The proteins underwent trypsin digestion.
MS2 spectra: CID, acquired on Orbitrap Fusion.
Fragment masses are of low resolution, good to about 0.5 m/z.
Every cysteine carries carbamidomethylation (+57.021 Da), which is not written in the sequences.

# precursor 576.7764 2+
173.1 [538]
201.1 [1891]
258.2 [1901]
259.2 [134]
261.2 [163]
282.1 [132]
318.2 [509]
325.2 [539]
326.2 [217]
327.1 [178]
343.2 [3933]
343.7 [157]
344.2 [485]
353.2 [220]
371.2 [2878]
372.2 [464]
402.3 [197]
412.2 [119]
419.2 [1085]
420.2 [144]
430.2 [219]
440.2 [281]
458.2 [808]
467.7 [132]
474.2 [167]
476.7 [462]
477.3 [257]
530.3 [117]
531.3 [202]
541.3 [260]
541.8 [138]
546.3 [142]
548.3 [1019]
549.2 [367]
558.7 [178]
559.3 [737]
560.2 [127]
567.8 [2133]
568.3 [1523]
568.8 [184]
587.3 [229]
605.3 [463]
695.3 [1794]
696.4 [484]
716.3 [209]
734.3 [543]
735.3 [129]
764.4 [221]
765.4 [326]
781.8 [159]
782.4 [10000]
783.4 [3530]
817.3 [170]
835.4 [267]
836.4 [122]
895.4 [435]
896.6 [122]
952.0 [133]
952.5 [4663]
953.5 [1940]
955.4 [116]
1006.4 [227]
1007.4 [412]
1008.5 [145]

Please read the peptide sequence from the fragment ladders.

At charge 2+, a precursor m/z of 576.7764 gives a neutral mass of 1151.538 Da.

y-ion ladder, read starting at the C-terminus, from H2O plus a proton (19.018):
y2 261.2: +242.2 = maybe E + L/I, or K/Q + N; order not shown
y3 318.2: +57.0 = G
y4 419.2: +101.0 = T
y5 548.3: +129.1 = E
y6 695.3: +147.0 = F
y7 782.4: +87.1 = S
y8 895.4: +113.0 = L/I
y9 952.5: +57.1 = G
MH+ - last y ion: 200.0 = maybe A + E, or L/I + S, or T + V; order not shown

In the b series, reading runs from the N-terminus and begins at a proton (1.007):
b2 201.1: +200.1 = maybe A + E, or L/I + S, or T + V; order not shown
b3 258.2: +57.1 = G
b4 371.2: +113.0 = L/I
b5 458.2: +87.0 = S
b6 605.3: +147.1 = F
b7 734.3: +129.0 = E
b8 835.4: +101.1 = T
b10 1006.4: +171.0 = maybe G + N; order not shown
MH+ minus water minus the last b ion: 128.1 = K/Q

Given the precursor mass, the b ion at 1006.4 and the y ion at 261.2 break bonds that are 114.0 apart: N

From these steps alone: [gap 200.1]GLSFETGN(K/Q). L = Leu or Ile.

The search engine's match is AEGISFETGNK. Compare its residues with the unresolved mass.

- AE: calculated 200.080, observed 200.1
Calculated mass 1151.546 Da; observed 1151.538 Da.

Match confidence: 0.99
Interpreted peaks:
m/z 173.1: a2
m/z 201.1: b2
m/z 258.2: b3
m/z 261.2: y2
m/z 318.2: y3
m/z 343.2: a4
m/z 353.2: b4-H2O
m/z 371.2: b4
m/z 372.2: b4 isotope
m/z 419.2: y4
m/z 420.2: y4 isotope
m/z 430.2: a5
m/z 440.2: b5-H2O
m/z 458.2: b5
m/z 476.7: y9^2+
m/z 531.3: y5-NH3
m/z 541.3: y10^2+
m/z 548.3: y5
m/z 549.2: y5 isotope
m/z 567.8: p-H2O^2+
m/z 587.3: b6-H2O
m/z 605.3: b6
m/z 695.3: y6
m/z 696.4: y6 isotope
m/z 716.3: b7-H2O
m/z 734.3: b7
m/z 735.3: b7 isotope
m/z 764.4: y7-H2O
m/z 765.4: y7-NH3
m/z 782.4: y7
m/z 783.4: y7 isotope
m/z 835.4: b8
m/z 836.4: b8 isotope
m/z 895.4: y8
m/z 896.6: y8 isotope
m/z 952.5: y9
m/z 953.5: y9 isotope
m/z 1006.4: b10